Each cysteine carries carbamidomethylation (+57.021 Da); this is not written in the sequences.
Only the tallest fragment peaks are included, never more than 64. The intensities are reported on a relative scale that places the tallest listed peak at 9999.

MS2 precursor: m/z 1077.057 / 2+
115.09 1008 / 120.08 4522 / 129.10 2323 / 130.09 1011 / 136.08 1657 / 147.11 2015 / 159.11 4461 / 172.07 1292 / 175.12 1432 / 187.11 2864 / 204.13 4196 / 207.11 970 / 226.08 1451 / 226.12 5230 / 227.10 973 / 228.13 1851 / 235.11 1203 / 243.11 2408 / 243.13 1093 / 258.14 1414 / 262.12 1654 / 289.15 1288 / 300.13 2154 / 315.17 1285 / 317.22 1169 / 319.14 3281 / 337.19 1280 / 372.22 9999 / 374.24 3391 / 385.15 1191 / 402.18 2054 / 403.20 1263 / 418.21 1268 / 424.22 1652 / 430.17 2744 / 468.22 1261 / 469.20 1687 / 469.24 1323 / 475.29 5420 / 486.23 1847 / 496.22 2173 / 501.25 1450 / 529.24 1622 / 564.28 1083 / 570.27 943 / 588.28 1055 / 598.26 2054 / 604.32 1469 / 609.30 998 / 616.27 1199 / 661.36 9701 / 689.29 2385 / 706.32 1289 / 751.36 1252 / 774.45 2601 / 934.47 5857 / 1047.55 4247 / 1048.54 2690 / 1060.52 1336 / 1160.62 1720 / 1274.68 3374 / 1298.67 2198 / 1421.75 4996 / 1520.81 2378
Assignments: 147.11 is y_1 +K, 204.13 is y_2 +G, 317.22 is y_3 +L, 374.24 is y_4 +G, 475.29 is y_5 +T, 661.36 is y_7 +GE, 934.47 is y_9 +CI, 1047.55 is y_10 +L, 1160.62 is y_11 +I, 1274.68 is y_12 +N, 1421.75 is y_13 +F, 1520.81 is y_14 +V, 187.11 is b_2 +SV, 315.17 is b_3 +Q, 486.23 is b_5 +NG, 129.10 is y_1-H2O, 130.09 is y_1-NH3, 468.22 is b_5-H2O, 469.20 is b_5-NH3, 616.27 is b_6-NH3, 159.11 is a_2, 172.07 is int. NG, 228.13 is int. VQ, 243.11 is int. QN, 262.12 is int. FN, 300.13 is int. QNG, 319.14 is int. NGF, 418.21 is int. NGFV, 501.25 is int. NILC, 120.08 is imm F
Top hit: SVQNGFVFNILCIGETGLGK
Conf.: firm
Runners-up: n/a
Mods: only the fixed ones
Molecular formula: C96H153N25O29S
Calculated mass: 2152.0987 Da
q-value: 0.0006
Measured neutral mass: 2152.099 Da

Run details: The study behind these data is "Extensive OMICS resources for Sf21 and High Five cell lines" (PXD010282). Organisms in this study: Spodoptera frugiperda and Trichoplusia ni. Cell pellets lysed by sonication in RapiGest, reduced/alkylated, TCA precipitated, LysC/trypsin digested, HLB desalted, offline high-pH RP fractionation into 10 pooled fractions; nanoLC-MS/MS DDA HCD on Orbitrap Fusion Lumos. Digestion of the proteins employed trypsin. Peaks come from MaxQuant's processed lists, in which most multiply charged fragments are given as 1+.